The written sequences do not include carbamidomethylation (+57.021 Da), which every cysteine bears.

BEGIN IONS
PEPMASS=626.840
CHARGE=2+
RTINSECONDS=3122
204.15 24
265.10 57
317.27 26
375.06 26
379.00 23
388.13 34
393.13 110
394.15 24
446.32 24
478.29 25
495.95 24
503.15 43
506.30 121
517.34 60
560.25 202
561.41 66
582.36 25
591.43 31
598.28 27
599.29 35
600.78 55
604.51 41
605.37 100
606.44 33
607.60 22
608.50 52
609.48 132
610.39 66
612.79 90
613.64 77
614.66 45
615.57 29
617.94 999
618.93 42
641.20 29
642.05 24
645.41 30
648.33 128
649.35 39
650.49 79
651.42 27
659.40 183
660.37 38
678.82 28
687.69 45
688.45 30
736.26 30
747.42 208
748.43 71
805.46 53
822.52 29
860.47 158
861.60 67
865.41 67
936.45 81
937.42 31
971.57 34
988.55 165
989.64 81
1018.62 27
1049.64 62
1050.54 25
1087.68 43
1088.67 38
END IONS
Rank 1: [Formyl]-HVQLVMEAIGK - strong, 85%
Formula: C55H93N15O16S | Intensity explained: 60% | Bond coverage: 9 of 10 | From protein: RRP12-like protein (RRP12, Q5JTH9) | Protein positions: 981-991 | Species: Homo sapiens | Residues whose order the peaks leave open: G10-K11
Labelled peaks:
| m/z | ion |
|---|---|
| 204.15 | y(2) |
| 317.27 | y(3) |
| 517.34 | y(5) |
| 648.33 | y(6) |
| 747.42 | y(7) |
| 860.47 | y(8) |
| 988.55 | y(9) |
| 1087.68 | y(10) |
| 265.10 | b(2) |
| 393.13 | b(3) |
| 506.30 | b(4) |
| 605.37 | b(5) |
| 865.41 | b(7) |
| 936.45 | b(8) |
| 1049.64 | b(9) |
| 971.57 | y(9)-NH3 |
| 478.29 | a(4) |
| 617.94 | prec-H2O^2+ |
| 394.15 | b(3) isotope |
| 606.44 | b(5) isotope |
| 649.35 | y(6) isotope |
| 748.43 | y(7) isotope |
| 861.60 | y(8) isotope |
| 937.42 | b(8) isotope |
| 989.64 | y(9) isotope |
| 1050.54 | b(9) isotope |

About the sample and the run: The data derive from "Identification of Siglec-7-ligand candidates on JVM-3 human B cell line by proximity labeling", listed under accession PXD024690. The specimen is from Homo sapiens. Sample conditions: strain: JVM-3; material: cells; treatment: Siglec-7(R124A)-Fc binding-deficient control bait; extract: streptavidin pull-down of proximity-biotinylated proteins. Digestion protease: trypsin. Recorded with CID fragmentation (instrument: LTQ Orbitrap Elite). Fragments were measured at unit resolution, so match them within 0.5 m/z.